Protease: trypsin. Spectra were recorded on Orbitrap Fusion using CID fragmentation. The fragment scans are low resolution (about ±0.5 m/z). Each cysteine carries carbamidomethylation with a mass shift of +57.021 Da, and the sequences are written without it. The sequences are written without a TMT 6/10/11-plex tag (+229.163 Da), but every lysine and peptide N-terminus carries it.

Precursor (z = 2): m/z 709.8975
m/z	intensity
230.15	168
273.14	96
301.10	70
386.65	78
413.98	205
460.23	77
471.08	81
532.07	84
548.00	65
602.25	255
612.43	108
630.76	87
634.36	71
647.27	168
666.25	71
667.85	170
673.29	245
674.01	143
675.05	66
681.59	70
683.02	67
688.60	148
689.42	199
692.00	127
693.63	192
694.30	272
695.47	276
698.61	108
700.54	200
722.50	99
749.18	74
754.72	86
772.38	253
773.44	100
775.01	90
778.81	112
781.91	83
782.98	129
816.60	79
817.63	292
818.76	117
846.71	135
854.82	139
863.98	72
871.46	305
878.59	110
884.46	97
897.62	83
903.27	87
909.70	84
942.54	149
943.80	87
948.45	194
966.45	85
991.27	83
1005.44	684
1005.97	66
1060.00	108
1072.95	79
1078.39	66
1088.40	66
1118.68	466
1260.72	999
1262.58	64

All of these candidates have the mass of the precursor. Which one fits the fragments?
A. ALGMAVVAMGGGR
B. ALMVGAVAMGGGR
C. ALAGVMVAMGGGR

Final answer: A, ALGMAVVAMGGGR. The matched b and y ions number 14 for A, 10 for B and 10 for C.

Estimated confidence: 99%
Peak labels:
m/z 1005.44: y11
m/z 1118.68: y12
m/z 871.46: b7
m/z 602.25: b4
m/z 772.38: b6
m/z 673.29: b5
m/z 948.45: y10
m/z 647.27: y7
m/z 942.54: b8
m/z 773.44: b6 13C
m/z 273.14: a1
m/z 460.23: y5-NH3
m/z 301.10: b1